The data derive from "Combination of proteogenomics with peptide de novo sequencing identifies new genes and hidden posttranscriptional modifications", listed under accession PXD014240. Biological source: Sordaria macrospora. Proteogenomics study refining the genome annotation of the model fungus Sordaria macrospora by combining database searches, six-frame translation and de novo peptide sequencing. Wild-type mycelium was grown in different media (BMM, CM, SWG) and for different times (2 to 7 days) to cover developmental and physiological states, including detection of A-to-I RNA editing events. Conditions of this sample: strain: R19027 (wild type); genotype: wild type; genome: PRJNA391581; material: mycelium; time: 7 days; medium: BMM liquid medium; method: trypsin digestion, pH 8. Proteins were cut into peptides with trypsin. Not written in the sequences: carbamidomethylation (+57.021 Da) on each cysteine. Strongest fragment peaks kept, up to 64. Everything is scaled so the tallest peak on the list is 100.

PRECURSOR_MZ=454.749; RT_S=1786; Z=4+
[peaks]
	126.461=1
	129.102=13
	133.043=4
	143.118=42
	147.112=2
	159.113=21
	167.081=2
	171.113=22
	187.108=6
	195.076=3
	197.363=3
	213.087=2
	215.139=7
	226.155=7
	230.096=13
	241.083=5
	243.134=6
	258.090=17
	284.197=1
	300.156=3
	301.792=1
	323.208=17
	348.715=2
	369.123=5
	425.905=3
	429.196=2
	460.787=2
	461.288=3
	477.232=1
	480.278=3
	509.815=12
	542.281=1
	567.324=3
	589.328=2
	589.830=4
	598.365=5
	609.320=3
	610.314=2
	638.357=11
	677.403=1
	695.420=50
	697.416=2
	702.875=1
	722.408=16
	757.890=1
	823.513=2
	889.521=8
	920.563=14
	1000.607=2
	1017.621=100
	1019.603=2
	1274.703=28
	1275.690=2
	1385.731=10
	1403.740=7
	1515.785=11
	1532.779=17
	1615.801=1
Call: IGLEEPCPPKPPRPTK
Reliability: firm
Competing matches: n/a
Modified residues: only the fixed ones | Molecular formula: C81H134N22O23S | Matched intensity: 74% | Bond coverage: 11 of 15 | Precursor neutral mass: 1814.967 Da | Residues the ladder does not order: I1-G2, P12-T15
Peaks accounted for:
mz,ion
129.102,y1-H2O
133.043,imm C(cam)
143.118,a2
147.112,y1
171.113,b2
215.139,int(LE-CO)
226.155,int(PK)
230.096,int(PC-CO)
243.134,int(LE)
258.090,int(PC)
284.197,b3
300.156,int(GLE)
323.208,int(PPK)
429.196,int(GLEE)
460.787,y8 2+
542.281,b5
589.328,y10 2+
598.365,y5
677.403,y6-H2O
695.420,y6
757.890,y13-H2O 2+
823.513,y7
920.563,y8
1017.621,y9
1274.703,y11
1385.731,y12-H2O
1403.740,y12
1532.779,y13